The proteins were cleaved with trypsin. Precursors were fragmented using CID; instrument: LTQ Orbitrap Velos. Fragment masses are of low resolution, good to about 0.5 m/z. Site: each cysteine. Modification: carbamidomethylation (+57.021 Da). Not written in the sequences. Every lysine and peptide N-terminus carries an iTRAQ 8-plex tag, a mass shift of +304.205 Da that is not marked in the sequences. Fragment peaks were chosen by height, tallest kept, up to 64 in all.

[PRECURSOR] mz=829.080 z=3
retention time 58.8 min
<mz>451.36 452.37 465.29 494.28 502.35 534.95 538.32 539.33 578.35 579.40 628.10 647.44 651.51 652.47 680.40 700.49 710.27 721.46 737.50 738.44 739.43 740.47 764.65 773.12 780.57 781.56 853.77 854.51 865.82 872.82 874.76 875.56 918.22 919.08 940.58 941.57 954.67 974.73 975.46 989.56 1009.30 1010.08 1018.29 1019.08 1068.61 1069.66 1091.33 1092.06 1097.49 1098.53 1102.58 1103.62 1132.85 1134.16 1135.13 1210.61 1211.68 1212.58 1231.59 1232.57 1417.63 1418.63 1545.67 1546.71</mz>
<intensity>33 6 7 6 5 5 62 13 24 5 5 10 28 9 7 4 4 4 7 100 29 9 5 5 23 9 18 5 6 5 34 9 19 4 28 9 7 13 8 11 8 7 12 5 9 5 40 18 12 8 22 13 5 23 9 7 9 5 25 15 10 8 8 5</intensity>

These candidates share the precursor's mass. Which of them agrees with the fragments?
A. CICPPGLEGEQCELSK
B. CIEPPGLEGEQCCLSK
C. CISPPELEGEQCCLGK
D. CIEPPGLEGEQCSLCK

Option A.

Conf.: almost certain, 99%
Identified fragments:
  738.44 b3+
  538.32 y2+
  874.76 y13++
  451.36 y1+
  739.43 b3+ isotope
  651.51 y3+
  940.58 y5+
  1231.59 b8+
  578.35 b2+
  780.57 y4+
  1102.58 b7+
  918.22 b13++
  853.77 b12++
  1232.57 b8+ isotope
  974.73 b14++
  1103.62 b7+ isotope
  539.33 y2+ isotope
  1018.29 b15++
  989.56 b6+
  1417.63 b10+
  941.57 y5+ isotope
  781.56 y4+ isotope
  652.47 y3+ isotope
  1068.61 y6+
  1418.63 b10+ isotope
  1545.67 b11+
  465.29 b1+
  954.67 y14++
  452.37 y1+ isotope
  534.95 y6++
  1546.71 b11+ isotope
  579.40 b2+ isotope
  628.10 y8++
  1069.66 y6+ isotope
  700.49 b10-H2O++